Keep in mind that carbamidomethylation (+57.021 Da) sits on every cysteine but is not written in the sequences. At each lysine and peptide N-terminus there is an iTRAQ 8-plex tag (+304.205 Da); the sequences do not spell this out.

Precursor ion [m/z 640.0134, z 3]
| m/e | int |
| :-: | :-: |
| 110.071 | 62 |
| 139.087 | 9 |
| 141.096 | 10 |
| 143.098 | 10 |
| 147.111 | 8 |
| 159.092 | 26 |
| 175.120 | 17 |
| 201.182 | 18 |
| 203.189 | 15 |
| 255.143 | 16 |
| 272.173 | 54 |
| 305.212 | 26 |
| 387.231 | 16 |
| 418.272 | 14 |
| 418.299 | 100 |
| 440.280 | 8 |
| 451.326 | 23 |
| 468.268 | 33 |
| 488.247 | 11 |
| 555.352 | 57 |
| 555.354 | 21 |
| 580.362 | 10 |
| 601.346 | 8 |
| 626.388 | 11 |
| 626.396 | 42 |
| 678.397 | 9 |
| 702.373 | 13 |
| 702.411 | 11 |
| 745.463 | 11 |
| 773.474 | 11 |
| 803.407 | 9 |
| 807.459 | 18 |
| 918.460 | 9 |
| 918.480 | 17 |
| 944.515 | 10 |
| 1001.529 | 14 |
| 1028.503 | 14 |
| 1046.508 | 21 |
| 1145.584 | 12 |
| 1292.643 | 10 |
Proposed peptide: IHAFVQDTTLSEPR, confident, 99%
Modified residues: only the fixed ones; Mass error: -4.1 ppm; Intensity explained: 56%; Backbone bonds with an ion: 10 of 13; Precursor neutral mass: 1917.018 Da; Stretches of unproven order: D7-T8, T9-L10, S11-E12
Peak assignments:
110.071 → immonium H
175.120 → y1+
255.143 → y2-NH3+
272.173 → y2+
305.212 → cleaved tag
387.231 → b4++
418.299 → b1+
488.247 → y4+
555.354 → b2+
626.396 → b3+
702.373 → y6+
773.474 → b4+
918.460 → y8+
1028.503 → y9-H2O+
1046.508 → y9+
1145.584 → y10+
1292.643 → y11+

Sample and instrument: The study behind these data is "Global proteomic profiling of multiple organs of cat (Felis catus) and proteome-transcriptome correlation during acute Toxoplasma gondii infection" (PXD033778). Taxonomy: Felis catus. Sample conditions: time: 7 days post-infection. Proteins were cut into peptides with trypsin. The peptides were measured on TripleTOF 5600.